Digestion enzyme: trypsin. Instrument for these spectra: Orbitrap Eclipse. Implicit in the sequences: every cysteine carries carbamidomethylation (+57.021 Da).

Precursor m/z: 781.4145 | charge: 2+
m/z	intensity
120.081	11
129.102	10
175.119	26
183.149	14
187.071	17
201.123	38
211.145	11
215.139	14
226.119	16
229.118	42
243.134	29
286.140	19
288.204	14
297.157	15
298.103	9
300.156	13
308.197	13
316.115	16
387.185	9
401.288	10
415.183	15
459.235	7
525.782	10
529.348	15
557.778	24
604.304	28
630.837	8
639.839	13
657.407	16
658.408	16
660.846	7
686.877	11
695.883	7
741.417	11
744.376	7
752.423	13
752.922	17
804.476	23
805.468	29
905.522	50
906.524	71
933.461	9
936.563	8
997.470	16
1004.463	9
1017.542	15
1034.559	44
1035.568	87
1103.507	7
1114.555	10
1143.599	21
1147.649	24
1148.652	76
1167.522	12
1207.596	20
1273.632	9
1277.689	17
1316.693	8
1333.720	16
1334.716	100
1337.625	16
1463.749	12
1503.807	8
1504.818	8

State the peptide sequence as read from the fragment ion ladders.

The 2+ precursor at m/z 781.4145 corresponds to a neutral mass of 1560.814 Da.

The y-ion series, read from the C-terminus, with a start of 19.018 (water plus a proton):
y1 175.119: +156.101 = R
y2 288.204: +113.085 = L/I
y3 401.288: +113.084 = L/I
y4 529.348: +128.060 = Q
y5 657.407: +128.059 = Q
y6 804.476: +147.069 = F
y7 905.522: +101.046 = T
y8 1034.559: +129.037 = E
y9 1147.649: +113.090 = L/I
y? 1333.720: +186.071 = a gap, perhaps W, or A + D, or E + G
Going from the last y ion to the whole peptide (MH+): 228.10 = a gap, perhaps D + L/I, or E + V, or M + P, or N + N

Stepping through the b ions from the N-terminus, beginning from a proton (1.007):
b2 229.118: +228.111 = a gap, perhaps D + L/I, or E + V, or M + P
b3 286.140: +57.022 = G
b4 415.183: +129.043 = E

Result: <gap 228.111>GELETFQQLLR, incomplete where a mass is shown. Any L could be I.

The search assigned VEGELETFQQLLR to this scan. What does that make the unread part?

- VE: calculated 228.111, observed 228.111
Peptide mass: 1560.815 Da (calculated).

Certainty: almost certain, 99%
Assignments:
905.522 → y7
1034.559 → y8
229.118 → b2
201.123 → a2
175.119 → y1
1147.649 → y9
804.476 → y6
286.140 → b3
316.115 → int. EGE
657.407 → y5
1333.720 → y11
415.183 → b4
1017.542 → y8-NH3
529.348 → y4
288.204 → y2
300.156 → int. GEL
120.081 → imm. F
401.288 → y3
298.103 → int. EGE-H2O
1316.693 → y11-NH3